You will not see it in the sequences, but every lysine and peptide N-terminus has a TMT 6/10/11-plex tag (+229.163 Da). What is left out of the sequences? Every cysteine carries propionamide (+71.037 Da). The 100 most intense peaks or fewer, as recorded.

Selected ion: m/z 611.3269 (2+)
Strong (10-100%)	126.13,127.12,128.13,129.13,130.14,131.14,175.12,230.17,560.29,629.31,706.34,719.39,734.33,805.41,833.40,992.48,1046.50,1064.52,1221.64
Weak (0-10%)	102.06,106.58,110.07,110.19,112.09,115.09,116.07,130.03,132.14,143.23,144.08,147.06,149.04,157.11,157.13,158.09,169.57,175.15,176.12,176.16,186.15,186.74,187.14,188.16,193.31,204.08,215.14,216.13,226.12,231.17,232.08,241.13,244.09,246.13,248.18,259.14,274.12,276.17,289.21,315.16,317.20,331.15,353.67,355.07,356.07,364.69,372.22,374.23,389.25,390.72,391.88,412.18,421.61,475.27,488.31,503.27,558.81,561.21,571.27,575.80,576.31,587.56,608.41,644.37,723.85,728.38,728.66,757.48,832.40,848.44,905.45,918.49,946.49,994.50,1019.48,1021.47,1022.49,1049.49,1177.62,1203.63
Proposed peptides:
#1 SGEGCVITR, 0.99
Elemental formula: C47[13C]4H89N14[15N]O17S | Error: +0.5 ppm | Share of listed intensity explained: 71% | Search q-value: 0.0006 | Protein: Acid ceramidase (Asah1, Q9WV54) | Organism: Mus musculus
Labelled peaks:
immonium E: 102.06
immonium R-NH3: 112.09
reporter: 126.13
reporter: 127.12
reporter: 128.13
reporter: 129.13
reporter: 130.14
reporter: 131.14
reporter M+1: 132.14
y1-H2O: 157.11
y1-NH3: 158.09
y1: 175.12
y1 M+1: 176.12
tag ion: 230.17
tag ion M+1: 231.17
internal-GEG: 244.09
y2-NH3: 259.14
y2: 276.17
a1: 289.21
b1: 317.20
y3-NH3: 372.22
b2: 374.23
y3: 389.25
a3: 475.27
y4: 488.31
b3: 503.27
b4: 560.29
a5: 706.34
y6: 719.39
b5: 734.33
a6: 805.41
b6: 833.40
y7: 848.44
y8: 905.45
a7: 918.49
b7: 946.49
precursor: 1221.64

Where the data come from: The sample was prepared from Mus musculus. Conditions of this sample: material: brain myelin; mixed conditions: wild type and FA2H knockout at 6, 13 and 17 months. Proteins were subjected to digestion with trypsin. MS/MS acquired on LTQ Orbitrap Velos. The peak lists were processed by MaxQuant, which moves fragments of known charge to their 1+ m/z.